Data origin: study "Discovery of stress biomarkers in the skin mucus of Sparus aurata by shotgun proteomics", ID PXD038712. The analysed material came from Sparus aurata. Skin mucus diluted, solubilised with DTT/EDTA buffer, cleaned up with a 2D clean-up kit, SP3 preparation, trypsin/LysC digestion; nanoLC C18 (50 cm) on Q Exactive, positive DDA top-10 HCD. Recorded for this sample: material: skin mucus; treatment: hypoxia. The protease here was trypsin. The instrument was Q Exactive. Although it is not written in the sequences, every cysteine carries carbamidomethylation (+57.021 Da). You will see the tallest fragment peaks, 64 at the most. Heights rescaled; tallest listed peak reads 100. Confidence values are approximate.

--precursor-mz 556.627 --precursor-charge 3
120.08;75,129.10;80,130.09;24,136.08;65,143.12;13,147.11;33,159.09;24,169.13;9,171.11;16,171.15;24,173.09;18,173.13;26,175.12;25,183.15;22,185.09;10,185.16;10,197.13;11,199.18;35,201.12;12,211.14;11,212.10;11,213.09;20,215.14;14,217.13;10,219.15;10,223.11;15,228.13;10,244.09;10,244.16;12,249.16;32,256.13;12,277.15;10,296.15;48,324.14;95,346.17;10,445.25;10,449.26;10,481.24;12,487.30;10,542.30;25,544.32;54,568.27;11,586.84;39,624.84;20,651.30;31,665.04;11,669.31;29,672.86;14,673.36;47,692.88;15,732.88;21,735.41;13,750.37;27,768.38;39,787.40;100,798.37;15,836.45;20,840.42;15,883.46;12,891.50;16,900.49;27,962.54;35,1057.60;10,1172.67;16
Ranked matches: {"HWPFTVINEGSRPK": "99%"}
Formula: C77H114N22O20 | Matched intensity: 55% | Backbone bonds with an ion: 10 of 13 | Source protein: Heat shock protein family A (Hsp70) member 8b (HSPA8, A0A671X7J1) | Neutral mass: 1666.859 Da
Fragment annotation:
120.08,imm(F)
129.10,y1-H2O
130.09,y1-NH3
147.11,y1
159.09,imm(W)
173.13,internal TV-CO
201.12,internal TV
228.13,internal IN
244.09,internal NE
244.16,y2
296.15,a2
324.14,b2
346.17,internal PFT
487.30,y4
544.32,y5
568.27,b4
651.30,b5-H2O
669.31,b5
672.86,y12++
673.36,y6
750.37,b6-H2O
768.38,b6
787.40,y7
883.46,y8-NH3
900.49,y8
Probably mixed in: LGNPDPIAGVVFRGEK, charge 3, m/z 556.97; its peaks: b2 171.11, y6 735.41, y8 891.50, y9 962.54, y11 1172.67